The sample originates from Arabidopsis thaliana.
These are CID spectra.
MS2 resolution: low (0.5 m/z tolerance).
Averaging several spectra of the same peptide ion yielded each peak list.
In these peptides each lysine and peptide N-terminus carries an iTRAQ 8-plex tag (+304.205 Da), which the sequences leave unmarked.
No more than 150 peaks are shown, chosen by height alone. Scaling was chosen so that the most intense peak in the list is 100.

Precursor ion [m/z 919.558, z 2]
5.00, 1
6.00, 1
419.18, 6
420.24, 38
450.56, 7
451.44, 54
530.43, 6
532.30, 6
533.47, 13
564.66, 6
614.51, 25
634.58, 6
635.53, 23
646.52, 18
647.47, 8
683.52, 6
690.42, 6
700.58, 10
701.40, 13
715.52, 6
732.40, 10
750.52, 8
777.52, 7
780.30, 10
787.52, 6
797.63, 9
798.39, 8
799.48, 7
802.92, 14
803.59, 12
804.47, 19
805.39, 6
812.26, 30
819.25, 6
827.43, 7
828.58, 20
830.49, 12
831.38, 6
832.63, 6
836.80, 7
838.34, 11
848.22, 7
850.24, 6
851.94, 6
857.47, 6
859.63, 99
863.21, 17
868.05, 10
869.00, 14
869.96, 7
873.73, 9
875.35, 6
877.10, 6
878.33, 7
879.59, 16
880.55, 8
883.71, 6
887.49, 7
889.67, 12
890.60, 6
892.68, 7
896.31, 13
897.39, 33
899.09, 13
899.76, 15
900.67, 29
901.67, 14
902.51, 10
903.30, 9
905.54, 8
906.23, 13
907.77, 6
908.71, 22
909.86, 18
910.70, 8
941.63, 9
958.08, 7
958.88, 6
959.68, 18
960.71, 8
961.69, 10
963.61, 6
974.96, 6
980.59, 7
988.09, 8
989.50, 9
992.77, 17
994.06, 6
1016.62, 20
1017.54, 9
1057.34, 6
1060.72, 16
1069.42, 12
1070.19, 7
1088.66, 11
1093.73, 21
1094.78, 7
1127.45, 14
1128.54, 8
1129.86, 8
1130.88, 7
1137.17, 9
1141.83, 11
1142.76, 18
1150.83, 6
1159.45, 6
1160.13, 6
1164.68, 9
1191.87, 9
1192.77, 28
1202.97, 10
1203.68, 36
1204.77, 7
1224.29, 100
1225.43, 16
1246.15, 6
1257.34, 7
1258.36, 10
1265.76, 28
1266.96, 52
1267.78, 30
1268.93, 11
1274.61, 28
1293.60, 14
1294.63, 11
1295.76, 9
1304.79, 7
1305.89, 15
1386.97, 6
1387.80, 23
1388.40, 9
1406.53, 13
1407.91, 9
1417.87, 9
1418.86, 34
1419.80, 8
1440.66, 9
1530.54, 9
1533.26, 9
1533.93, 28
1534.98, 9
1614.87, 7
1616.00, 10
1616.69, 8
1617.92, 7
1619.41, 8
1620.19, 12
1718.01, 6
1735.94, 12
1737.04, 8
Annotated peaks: 451.44 = y1 +K | 635.53 = y3 +AI | 750.52 = y4 +D | 879.59 = y5 +E | 992.77 = y6 +L | 1192.77 = y8 +SI | 1305.89 = y9 +I | 1418.86 = y10 +I | 420.24 = b1 +D | 533.47 = b2 +I | 646.52 = b3 +I | 959.68 = b6 +SIL | 1088.66 = b7 +E | 1203.68 = b8 +D | 1274.61 = b9 +A | 1387.80 = b10 +I | 732.40 = y4-H2O | 715.52 = b4-H2O | 828.58 = b5-H2O | 941.63 = b6-H2O | 647.47 = b3 isotope | 880.55 = y5 isotope | 960.71 = b6 isotope | 1204.77 = b8 isotope | 1419.80 = y10 isotope
Possible sequences: {"DIISILEDAIK": "very strong"}
Modified residues: only the fixed ones | Formula: C69[13C]14H144N18[15N]2O25 | Calculated monoisotopic mass: 1837.1022 Da | Bonds covered: 9 of 10 | Protein match: Chaperonin 60 subunit beta 3, chloroplastic (CPN60B3, C0Z361)